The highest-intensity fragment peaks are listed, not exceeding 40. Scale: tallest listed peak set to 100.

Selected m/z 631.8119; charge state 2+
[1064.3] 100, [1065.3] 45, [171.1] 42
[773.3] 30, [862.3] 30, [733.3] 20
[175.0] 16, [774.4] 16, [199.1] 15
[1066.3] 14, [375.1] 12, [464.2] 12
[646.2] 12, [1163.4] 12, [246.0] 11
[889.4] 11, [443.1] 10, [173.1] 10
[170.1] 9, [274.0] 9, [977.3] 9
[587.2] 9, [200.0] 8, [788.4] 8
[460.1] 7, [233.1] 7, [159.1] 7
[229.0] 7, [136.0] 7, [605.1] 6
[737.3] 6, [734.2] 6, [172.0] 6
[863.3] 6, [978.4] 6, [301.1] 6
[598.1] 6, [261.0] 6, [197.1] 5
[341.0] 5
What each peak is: 175.0 -> y1, 274.0 -> y2, 460.1 -> y3, 646.2 -> y4, 733.3 -> y5, 862.3 -> y6, 977.3 -> y7, 1064.3 -> y8, 1163.4 -> y9, 199.1 -> b2, 443.1 -> y3-NH3, 171.1 -> a2, 159.1 -> immonium W, 734.2 -> y5 M+1, 863.3 -> y6 M+1, 978.4 -> y7 M+1, 1065.3 -> y8 M+1
Likeliest peptide: VVSDESWWVR
Estimated probability: 99%
Molecular formula: C58H83N15O17; Theoretical neutral mass: 1261.6091 Da; Mass error: +0.1 ppm; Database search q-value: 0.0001; Observed mass: 1261.609 Da; Stretches of unproven order: none

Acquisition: Source organism: Trichodesmium erythraeum IMS101. Recorded for this sample: strain: IMS101. The proteins had been digested by trypsin. Source instrument: Orbitrap Fusion. Fragments were measured at unit resolution, so match them within 0.5 m/z.